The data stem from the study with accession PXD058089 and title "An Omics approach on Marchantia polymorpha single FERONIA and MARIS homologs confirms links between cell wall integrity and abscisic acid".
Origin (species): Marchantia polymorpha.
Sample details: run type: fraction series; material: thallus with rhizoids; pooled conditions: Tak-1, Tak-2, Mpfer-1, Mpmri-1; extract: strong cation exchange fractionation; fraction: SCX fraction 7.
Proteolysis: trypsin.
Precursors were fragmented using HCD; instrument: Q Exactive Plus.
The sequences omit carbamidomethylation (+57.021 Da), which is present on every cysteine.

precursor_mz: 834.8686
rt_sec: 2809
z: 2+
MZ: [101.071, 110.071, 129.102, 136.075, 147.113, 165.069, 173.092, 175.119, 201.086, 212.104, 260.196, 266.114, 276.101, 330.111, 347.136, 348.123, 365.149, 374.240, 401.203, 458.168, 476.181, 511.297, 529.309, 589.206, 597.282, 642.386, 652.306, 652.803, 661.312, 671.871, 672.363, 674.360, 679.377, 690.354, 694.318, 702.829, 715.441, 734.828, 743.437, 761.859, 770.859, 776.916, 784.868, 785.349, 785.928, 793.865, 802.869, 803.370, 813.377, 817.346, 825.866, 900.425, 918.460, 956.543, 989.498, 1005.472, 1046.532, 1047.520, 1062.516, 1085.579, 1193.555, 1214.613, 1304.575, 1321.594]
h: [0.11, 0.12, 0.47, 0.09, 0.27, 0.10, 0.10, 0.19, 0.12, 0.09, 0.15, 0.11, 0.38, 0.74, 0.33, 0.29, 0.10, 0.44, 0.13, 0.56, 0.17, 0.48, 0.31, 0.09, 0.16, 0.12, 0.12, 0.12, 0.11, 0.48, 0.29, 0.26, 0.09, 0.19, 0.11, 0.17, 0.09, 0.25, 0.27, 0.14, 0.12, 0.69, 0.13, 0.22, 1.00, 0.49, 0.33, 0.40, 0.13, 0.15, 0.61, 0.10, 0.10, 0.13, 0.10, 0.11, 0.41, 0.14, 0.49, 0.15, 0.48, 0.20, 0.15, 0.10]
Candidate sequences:
1. EAM(ox)QM(ox)GSEVYHNLK, probability 99%
Molecular formula: C69H109N19O25S2; Theoretical neutral mass: 1667.7283 Da; Share of listed intensity explained: 54%; Backbone bonds with an ion: 10 of 13; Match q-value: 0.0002; Taxon: Marchantia polymorpha; Measured neutral mass: 1667.723 Da; Stretches of unproven order: E1-A2, S7-V9
Peak labels:
ion	m/z
y1	147.113
y2	260.196
y3	374.240
y4	511.297
y5	674.360
y8	989.498
y9	1046.532
y10	1193.555
y10^2	597.282
y11^2	661.312
y12^2	734.828
b2	201.086
b3	348.123
b4	476.181
y1-H2O	129.102
y11-NH3	1304.575
y11-H2O^2	652.306
y11-NH3^2	652.803
y12-CH4SO^2	702.829
b3-H2O	330.111
b4-H2O	458.168
a2	173.092
p-CH4SO^2	802.869
p-H2O^2	825.866
internal M(ox)Q	276.101
internal AM(ox)Q	347.136
imm Q	101.071
imm H	110.071
imm Y	136.075
p-CH4SO^2 13C	803.370